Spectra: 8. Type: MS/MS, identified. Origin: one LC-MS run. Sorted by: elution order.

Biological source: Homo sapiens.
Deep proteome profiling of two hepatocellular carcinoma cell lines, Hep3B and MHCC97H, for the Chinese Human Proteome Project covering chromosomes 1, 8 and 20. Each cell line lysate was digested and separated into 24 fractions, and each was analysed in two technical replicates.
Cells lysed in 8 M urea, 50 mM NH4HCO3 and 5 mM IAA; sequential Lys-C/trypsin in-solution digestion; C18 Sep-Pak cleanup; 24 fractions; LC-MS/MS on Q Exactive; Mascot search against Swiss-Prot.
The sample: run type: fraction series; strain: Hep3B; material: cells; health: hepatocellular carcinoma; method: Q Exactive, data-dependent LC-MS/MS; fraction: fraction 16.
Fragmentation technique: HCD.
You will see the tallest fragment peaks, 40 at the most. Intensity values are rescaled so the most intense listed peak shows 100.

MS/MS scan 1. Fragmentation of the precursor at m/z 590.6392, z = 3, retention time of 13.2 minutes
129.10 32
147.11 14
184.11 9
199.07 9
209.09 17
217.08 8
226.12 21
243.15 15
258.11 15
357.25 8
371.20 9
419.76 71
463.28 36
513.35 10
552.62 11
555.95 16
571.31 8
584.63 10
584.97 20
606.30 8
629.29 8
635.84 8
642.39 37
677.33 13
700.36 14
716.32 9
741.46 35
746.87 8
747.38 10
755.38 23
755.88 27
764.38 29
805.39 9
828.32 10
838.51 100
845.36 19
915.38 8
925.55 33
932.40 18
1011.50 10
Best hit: NKQEESESPVERPLK
Certainty: 0.99
Annotated peaks: 129.10 (y(1)-H2O), 147.11 (y(1)), 199.07 (internal-ES-H2O), 217.08 (internal-ES), 226.12 (b(2)-NH3), 243.15 (b(2)), 258.11 (internal-QE), 357.25 (y(3)), 371.20 (b(3)), 419.76 (y(7)^2), 463.28 (y(8)^2), 513.35 (y(4)), 552.62 (y(14)^3), 571.31 (y(10)^2), 584.63 (prec-H2O^3), 584.97 (prec-NH3^3), 629.29 (b(5)), 635.84 (y(11)^2), 642.39 (y(5)), 700.36 (y(12)^2), 716.32 (b(6)), 741.46 (y(6)), 755.38 (y(13)-H2O^2), 755.88 (y(13)-NH3^2), 764.38 (y(13)^2), 838.51 (y(7)), 845.36 (b(7)), 925.55 (y(8)), 932.40 (b(8))

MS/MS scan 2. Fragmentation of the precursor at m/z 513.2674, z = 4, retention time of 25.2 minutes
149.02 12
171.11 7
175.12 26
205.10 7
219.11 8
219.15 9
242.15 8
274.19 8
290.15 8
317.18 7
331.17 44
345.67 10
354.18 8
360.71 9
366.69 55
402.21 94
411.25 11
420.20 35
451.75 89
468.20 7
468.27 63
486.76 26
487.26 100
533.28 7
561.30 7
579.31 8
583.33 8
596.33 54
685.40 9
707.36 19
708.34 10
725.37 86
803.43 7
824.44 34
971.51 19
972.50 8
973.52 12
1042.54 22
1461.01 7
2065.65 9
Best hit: (+42.01)-M(+15.99)AQHLQAAVAFVEQGHVR
Certainty: 0.90
Annotated peaks: 175.12 (y(1)), 242.15 (internal-AAV), 274.19 (y(2)), 290.15 (y(5)-NH3^2), 354.18 (y(6)-H2O^2), 411.25 (y(3)), 468.27 (y(4)), 579.31 (y(5)-NH3), 596.33 (y(5)), 707.36 (y(6)-H2O), 708.34 (y(6)-NH3), 725.37 (y(6)), 824.44 (y(7)), 971.51 (y(8)), 1042.54 (y(9))

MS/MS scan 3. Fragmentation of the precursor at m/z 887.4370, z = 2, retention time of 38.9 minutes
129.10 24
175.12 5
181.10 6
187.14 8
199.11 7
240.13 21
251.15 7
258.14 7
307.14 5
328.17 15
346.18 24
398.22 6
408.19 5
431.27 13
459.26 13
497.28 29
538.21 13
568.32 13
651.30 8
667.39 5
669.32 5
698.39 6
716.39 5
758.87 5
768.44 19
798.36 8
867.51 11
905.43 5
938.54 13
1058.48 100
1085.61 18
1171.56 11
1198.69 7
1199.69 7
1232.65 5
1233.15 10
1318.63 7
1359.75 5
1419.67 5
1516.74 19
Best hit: EKPTFIPYFIC(+57.02)AC(+57.02)K
Certainty: 0.99
Annotated peaks: 129.10 (y(1)-H2O), 181.10 (internal-PT-H2O), 199.11 (internal-PT), 240.13 (b(2)-H2O), 258.14 (b(2)), 307.14 (y(2)), 328.17 (internal-PTF-H2O), 346.18 (internal-PTF), 398.22 (b(7)-H2O^2), 408.19 (internal-PYF), 459.26 (internal-PTFI), 538.21 (y(4)), 651.30 (y(5)), 698.39 (b(6)-H2O), 716.39 (b(6)), 758.87 (y(12)^2), 798.36 (y(6)), 1058.48 (y(8)), 1171.56 (y(9)), 1318.63 (y(10)), 1419.67 (y(11)), 1516.74 (y(12))

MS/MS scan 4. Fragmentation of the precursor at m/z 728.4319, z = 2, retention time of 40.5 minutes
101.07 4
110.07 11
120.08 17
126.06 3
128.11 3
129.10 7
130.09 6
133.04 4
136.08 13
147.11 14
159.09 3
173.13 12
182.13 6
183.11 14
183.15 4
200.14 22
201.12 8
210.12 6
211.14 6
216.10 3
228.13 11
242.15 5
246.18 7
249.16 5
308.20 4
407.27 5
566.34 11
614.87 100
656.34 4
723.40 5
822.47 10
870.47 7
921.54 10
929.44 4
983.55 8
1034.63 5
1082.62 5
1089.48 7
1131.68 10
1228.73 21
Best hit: QVPPLVTTNFLVK
Certainty: 0.99
Annotated peaks: 101.07 (a(1)), 120.08 (imm(F)), 129.10 (y(1)-H2O), 130.09 (y(1)-NH3), 147.11 (y(1)), 173.13 (internal-VT-CO), 183.11 (internal-VT-H2O), 183.15 (internal-PL-CO), 200.14 (a(2)), 201.12 (internal-VT), 210.12 (b(2)-H2O), 211.14 (internal-PL), 216.10 (internal-TN), 228.13 (b(2)), 246.18 (y(2)), 308.20 (internal-PPL), 407.27 (internal-VPPL), 566.34 (y(10)^2), 614.87 (y(11)^2), 822.47 (y(7)), 921.54 (y(8)), 1131.68 (y(10)), 1228.73 (y(11))

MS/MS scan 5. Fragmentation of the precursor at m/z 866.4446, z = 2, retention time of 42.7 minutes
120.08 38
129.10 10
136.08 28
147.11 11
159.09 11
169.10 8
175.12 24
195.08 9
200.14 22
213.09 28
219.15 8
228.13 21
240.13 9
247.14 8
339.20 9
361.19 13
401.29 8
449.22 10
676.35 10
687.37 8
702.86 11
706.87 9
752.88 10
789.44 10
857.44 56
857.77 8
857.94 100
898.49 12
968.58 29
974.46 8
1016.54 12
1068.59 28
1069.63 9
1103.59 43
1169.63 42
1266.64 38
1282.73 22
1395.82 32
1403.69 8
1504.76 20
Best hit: QVTHYSNLLC(+57.02)DLLR
Certainty: 0.99
Annotated peaks: 136.08 (imm(Y)), 175.12 (y(1)), 200.14 (a(2)), 228.13 (b(2)), 401.29 (y(3)), 449.22 (b(4)-NH3), 676.35 (y(5)), 752.88 (y(12)^2), 789.44 (y(6)), 857.44 (prec-H2O^2), 857.94 (prec-NH3^2), 1016.54 (y(8)), 1103.59 (y(9)), 1266.64 (y(10)), 1403.69 (y(11)), 1504.76 (y(12))

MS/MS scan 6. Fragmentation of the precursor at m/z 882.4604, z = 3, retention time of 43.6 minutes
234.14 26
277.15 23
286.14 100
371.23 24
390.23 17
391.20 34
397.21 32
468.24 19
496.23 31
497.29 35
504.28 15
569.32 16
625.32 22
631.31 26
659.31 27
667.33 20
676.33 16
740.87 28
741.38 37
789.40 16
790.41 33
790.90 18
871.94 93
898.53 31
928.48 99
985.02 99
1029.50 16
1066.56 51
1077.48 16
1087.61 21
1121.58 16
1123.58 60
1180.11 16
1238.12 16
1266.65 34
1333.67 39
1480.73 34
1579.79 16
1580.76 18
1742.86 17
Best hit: LGDLNYLIYVFPDRPKDEVYSK selected as M+1
Certainty: 0.90
Annotated peaks: 234.14 (y(2)), 277.15 (internal-YL), 286.14 (b(3)), 391.20 (internal-LNY), 397.21 (y(3)), 496.23 (b(5)-NH3), 504.28 (internal-LNYL), 625.32 (y(5)), 659.31 (b(6)-NH3), 667.33 (y(11)^2), 676.33 (b(6)), 740.87 (y(12)^2), 741.38 (y(12)^2+i), 789.40 (b(7)), 790.41 (y(13)^2), 871.94 (y(14)^2), 928.48 (y(15)^2), 985.02 (y(16)^2), 1066.56 (y(17)^2), 1121.58 (y(9)), 1123.58 (y(18)^2), 1180.11 (y(19)^2), 1333.67 (y(11)), 1480.73 (y(12)), 1579.79 (y(13)), 1742.86 (y(14))

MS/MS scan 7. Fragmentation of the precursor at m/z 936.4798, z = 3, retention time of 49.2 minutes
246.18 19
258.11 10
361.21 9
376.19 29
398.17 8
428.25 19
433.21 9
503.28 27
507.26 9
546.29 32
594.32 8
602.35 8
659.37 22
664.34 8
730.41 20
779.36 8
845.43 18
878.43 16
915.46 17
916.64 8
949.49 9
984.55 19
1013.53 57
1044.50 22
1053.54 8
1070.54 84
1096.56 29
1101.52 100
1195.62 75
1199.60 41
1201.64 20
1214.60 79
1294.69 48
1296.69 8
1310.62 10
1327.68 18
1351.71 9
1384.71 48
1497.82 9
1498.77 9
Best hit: GALWGLVHDFVVGQQEGPADQVAADVK selected as M+1
Certainty: 0.90
Annotated peaks: 246.18 (y(2)), 258.11 (internal-QE), 361.21 (y(3)), 503.28 (y(5)), 507.26 (y(10)^2), 602.35 (y(6)), 664.34 (y(13)^2), 730.41 (y(7)), 845.43 (y(8)), 949.49 (b(9)), 1013.53 (y(10)), 1053.54 (y(11)-NH3), 1070.54 (y(11)), 1096.56 (b(10)), 1195.62 (b(11)), 1199.60 (y(12)), 1214.60 (b(24)-H2O^2), 1294.69 (b(12)), 1310.62 (y(13)-NH3), 1327.68 (y(13)), 1351.71 (b(13))

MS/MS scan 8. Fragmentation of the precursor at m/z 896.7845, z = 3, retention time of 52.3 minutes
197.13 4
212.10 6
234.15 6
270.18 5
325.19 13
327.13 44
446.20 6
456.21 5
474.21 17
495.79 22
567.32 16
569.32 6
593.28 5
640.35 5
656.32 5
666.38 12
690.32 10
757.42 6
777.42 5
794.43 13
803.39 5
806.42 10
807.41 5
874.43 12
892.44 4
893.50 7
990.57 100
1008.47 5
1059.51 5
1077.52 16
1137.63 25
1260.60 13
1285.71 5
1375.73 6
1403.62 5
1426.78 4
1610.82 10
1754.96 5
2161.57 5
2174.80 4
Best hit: SGSLEFSIAGQPNDFFPVQVSFVSK selected as M+1
Certainty: 0.90
Annotated peaks: 197.13 (internal-PV), 212.10 (internal-PN), 234.15 (y(2)), 325.19 (y(6)-NH3^2), 327.13 (internal-PND), 456.21 (b(5)-H2O), 495.79 (y(9)^2), 567.32 (y(5)), 569.32 (y(10)^2), 666.38 (y(6)), 690.32 (b(7)-H2O), 777.42 (y(7)-NH3), 794.43 (y(7)), 803.39 (b(8)-H2O), 874.43 (b(9)-H2O), 892.44 (b(9)), 893.50 (y(8)), 990.57 (y(9)), 1059.51 (b(11)-H2O), 1077.52 (b(11)), 1137.63 (y(10)), 1403.62 (b(14)), 1610.82 (y(14))